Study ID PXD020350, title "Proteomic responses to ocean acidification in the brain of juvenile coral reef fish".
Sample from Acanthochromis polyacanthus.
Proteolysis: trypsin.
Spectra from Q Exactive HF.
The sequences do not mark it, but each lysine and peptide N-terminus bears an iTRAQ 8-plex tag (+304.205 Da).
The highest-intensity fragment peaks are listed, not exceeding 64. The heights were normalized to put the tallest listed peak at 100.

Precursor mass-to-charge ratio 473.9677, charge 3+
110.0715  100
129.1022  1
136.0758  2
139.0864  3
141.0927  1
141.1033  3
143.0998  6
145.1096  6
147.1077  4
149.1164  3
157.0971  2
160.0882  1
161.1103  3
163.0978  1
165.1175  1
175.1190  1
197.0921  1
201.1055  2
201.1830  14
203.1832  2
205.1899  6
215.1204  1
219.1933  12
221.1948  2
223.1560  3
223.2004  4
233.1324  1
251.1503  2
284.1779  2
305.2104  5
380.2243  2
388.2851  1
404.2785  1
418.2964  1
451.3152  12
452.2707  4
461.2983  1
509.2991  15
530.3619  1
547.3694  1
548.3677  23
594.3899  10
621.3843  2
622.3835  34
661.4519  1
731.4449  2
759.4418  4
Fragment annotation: imm(H) 110.0715 | internal LH-CO 223.1560 | internal LH 251.1503 | whole tag 305.2104 | b4++ 380.2243 | y1+ 451.3152 | b2+ 509.2991 | y2+ 548.3677 | a3+ 594.3899 | b3+ 622.3835 | y3+ 661.4519 | a4+ 731.4449 | b4+ 759.4418
Possible sequences:
#1 FGLHLPK, very strong
Elemental formula: C54[13C]14H110N16[15N]2O14 | Theoretical neutral mass: 1418.8859 Da | Mass error: -3.3 ppm | Share of listed intensity explained: 69% | Cleavages seen: 5 of 6 | Observed mass: 1418.881 Da | Residues whose order the peaks leave open: F1-G2